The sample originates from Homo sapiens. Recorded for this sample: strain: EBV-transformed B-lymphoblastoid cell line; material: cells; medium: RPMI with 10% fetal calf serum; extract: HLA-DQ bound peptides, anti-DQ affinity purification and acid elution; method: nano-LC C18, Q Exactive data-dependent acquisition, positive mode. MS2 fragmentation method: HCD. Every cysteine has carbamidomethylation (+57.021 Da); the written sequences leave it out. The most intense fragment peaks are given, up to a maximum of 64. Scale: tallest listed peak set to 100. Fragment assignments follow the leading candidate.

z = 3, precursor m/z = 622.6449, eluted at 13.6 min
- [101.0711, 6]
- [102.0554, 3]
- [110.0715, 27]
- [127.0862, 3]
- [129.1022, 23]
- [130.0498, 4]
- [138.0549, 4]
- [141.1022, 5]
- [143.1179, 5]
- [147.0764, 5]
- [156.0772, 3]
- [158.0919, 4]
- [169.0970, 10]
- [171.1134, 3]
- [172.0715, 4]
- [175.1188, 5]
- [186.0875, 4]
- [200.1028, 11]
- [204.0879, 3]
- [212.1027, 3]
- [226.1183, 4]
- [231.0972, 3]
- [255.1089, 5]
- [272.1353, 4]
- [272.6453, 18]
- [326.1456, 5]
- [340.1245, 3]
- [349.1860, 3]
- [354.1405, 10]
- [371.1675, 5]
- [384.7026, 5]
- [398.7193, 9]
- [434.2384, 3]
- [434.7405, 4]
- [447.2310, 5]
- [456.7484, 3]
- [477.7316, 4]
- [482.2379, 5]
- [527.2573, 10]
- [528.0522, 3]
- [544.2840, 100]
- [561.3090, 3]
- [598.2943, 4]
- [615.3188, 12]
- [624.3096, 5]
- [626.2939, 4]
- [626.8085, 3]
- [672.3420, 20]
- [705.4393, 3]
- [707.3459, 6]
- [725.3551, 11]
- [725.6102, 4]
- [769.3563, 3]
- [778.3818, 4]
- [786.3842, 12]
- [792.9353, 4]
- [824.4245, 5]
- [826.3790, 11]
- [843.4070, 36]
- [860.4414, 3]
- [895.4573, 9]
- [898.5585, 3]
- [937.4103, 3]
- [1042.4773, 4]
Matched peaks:
175.1188,y1
447.2310,y4
544.2840,y5
272.6453,y5^2+
615.3188,y6
672.3420,y7
786.3842,y8
843.4070,y9
130.0498,b1
354.1405,b3
482.2379,b4
626.2939,b6
725.3551,b7
824.4245,b8
895.4573,b9
158.0919,y1-NH3
272.1353,y2-NH3
527.2573,y5-NH3
598.2943,y6-NH3
769.3563,y8-NH3
826.3790,y9-NH3
707.3459,b7-H2O
102.0554,a1
326.1456,a3
141.1022,int. AP-CO
143.1179,int. VA-CO
169.0970,int. AP
171.1134,int. VA
172.0715,int. GN
186.0875,int. QG
200.1028,int. AQ
226.1183,int. GAP
371.1675,int. AQGN
101.0711,Imm-Q
110.0715,Imm-H
Leading candidate: [+42.0106]-SSHKGSVVAQGNGAPASNR
Confidence in the match: 99%
Modified residues: acetylation on the N-terminus | Chemical formula: C75H124N28O28 | Error: -0.6 ppm | Matched intensity: 75% | Backbone bonds with an ion: 14 of 18 | Protein's organism: Homo sapiens | Neutral mass: 1864.913 Da | Order taken from the database: S2-H3, G5-S6, A16-N18